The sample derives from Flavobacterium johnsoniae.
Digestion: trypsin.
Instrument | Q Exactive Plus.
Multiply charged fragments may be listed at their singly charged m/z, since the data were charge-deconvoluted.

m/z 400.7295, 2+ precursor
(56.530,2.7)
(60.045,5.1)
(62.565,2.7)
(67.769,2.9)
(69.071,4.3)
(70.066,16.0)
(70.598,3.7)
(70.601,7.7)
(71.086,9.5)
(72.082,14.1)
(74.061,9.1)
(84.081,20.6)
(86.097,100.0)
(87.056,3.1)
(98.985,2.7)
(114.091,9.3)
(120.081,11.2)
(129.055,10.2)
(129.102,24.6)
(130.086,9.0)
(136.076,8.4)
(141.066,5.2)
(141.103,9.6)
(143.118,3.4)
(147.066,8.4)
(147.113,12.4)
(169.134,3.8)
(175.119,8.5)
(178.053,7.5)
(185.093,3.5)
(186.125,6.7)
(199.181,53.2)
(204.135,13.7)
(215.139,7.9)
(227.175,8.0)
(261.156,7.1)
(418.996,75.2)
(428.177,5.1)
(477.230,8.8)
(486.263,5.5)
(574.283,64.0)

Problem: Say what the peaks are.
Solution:
Imm-S 60.05
Imm-P 70.07
Imm-K-17 84.08
Imm-L/I 86.10
Imm-N 87.06
y1-18 129.10
y1-17 130.09
y1 147.11
int(PS) 185.09
a2 199.18
b2 227.18
y2 261.16
int(PSEN) 428.18
y4 477.23
y5 574.28

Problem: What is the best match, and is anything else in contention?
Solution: IIPSENK
Probability: 90%